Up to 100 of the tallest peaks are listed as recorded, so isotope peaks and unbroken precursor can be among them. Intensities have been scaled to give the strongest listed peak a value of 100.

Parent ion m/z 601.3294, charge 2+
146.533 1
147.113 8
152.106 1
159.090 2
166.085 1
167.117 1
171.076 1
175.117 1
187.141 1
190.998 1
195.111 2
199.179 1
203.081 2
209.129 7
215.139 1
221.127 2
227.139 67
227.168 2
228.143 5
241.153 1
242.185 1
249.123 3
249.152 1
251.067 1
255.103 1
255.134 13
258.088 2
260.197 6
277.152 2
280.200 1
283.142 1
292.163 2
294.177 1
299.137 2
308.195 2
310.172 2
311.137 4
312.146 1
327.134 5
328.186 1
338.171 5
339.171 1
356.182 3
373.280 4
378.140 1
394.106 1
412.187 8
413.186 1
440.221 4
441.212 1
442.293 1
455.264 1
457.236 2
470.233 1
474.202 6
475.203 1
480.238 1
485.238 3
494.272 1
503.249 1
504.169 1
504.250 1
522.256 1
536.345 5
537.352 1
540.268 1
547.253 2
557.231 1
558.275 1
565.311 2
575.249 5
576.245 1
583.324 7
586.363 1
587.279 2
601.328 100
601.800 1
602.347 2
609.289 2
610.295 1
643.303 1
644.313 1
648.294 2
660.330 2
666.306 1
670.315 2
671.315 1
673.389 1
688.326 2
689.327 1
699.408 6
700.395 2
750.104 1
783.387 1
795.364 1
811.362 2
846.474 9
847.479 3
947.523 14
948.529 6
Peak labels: 147.11 (y1) | 215.14 (internal-LT) | 221.13 (internal-TF-CO) | 227.14 (a2) | 228.14 (a2 iso1) | 242.19 (y2-H2O) | 249.12 (internal-TF) | 255.13 (b2) | 260.20 (y2) | 277.15 (internal-YL) | 283.14 (internal-FY-CO) | 299.14 (internal-YY-CO) | 311.14 (internal-FY) | 327.13 (internal-YY) | 328.19 (a3) | 338.17 (b3-H2O) | 356.18 (b3) | 373.28 (y3) | 412.19 (internal-TFY) | 474.20 (internal-FYY) | 475.20 (internal-FYY iso1) | 485.24 (b4-H2O) | 503.25 (b4) | 536.35 (y4) | 537.35 (y4 iso1) | 575.25 (internal-TFYY) | 601.33 (prec^2+) | 666.31 (b5) | 699.41 (y5) | 811.36 (b6-H2O) | 846.47 (y6) | 847.48 (y6 iso1) | 947.52 (y7) | 948.53 (y7 iso1)
Ranked matches:
1) (+26.02)-DLTFYYLIK (prob. 0.85)
Mods: an acetaldehyde adduct on the N-terminus
Theoretical neutral mass: 1200.6431 Da
Error: +1.0 ppm
Share of listed intensity explained: 77%
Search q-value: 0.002
From protein: Pregnancy zone protein (Pzp, Q61838)
Taxon: Mus musculus
Measured neutral mass: 1200.644 Da
Stretches of unproven order: D1-L2

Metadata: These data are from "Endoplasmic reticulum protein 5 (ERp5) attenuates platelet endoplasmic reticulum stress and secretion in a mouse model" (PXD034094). Organism of origin: Mus musculus. The sample: genotype: wild type; material: platelet releasate; treatment: thrombin 0.5 U/ml; time: 5 min; sex: male. Digest: trypsin. Mass spectrometer Q Exactive HF, fragmentation HCD.